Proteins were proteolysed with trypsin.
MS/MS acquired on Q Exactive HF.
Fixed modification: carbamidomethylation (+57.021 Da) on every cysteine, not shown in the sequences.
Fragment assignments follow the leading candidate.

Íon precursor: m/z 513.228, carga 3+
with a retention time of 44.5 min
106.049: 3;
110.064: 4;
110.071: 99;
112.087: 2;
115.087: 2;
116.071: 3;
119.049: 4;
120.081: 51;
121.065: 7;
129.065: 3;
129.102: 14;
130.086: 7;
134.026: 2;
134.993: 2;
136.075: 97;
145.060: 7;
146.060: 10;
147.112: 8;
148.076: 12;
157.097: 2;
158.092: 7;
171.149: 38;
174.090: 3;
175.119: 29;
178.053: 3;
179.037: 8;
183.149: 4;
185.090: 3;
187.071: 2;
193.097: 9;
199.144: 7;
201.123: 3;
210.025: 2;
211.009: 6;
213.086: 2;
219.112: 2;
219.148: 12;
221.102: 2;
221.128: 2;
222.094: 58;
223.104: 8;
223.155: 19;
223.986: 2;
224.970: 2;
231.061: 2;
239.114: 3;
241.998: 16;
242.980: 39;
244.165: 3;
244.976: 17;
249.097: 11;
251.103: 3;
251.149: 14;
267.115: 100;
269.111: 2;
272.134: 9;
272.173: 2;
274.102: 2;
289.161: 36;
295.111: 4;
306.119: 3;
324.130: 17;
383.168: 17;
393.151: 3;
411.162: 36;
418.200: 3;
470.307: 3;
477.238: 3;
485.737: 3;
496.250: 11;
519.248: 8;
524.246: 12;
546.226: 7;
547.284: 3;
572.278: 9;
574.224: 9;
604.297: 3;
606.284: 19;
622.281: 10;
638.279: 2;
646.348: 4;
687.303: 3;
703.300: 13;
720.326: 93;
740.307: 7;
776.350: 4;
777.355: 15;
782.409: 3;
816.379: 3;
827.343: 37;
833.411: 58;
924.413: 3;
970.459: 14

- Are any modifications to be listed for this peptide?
  None.

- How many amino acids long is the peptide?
  The peptide has 13 residues.

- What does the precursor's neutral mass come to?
  Mass (neutral) 1536.662 Da, computed as (m/z − 1.00728) × 3.

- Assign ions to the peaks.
  267.115 [a2+] | 110.071 [immonium H] | 136.075 [immonium Y] | 720.326 [y6+] | 833.411 [y7+] | 411.162 [int(SGEH)] | 289.161 [y2+] | 175.119 [y1+] | 223.155 [int(HI-CO)] | 606.284 [y5+] | 324.130 [int(GEH)] | 970.459 [y8+] | 251.149 [int(HI)] | 703.300 [y6-NH3+] | 622.281 [y11++] | 272.134 [y2-NH3+] | 519.248 [y4+] | 158.092 [y1-NH3+] | 145.060 [int(SG)] | 295.111 [b2+] | 485.737 [y8++] | 251.103 [int(YS)] | 418.200 [y3+] | 306.119 [int(GEH-H2O)] | 816.379 [y7-NH3+] | 274.102 [int(SGE)] | 112.087 [immonium R-NH3] | 187.071 [int(GE)]

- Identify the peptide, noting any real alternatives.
  MYSGEHINSTENR
Reliability: confident

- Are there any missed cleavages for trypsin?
  No missed cleavages.

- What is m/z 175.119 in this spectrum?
  m/z 175.119 is y1+: the last residue (R), charge 1+.

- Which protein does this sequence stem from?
  Glucose-6-phosphate isomerase (LOC100807719, I1JTB8), residues 81 to 93; it is shared, with other genes numbering 1.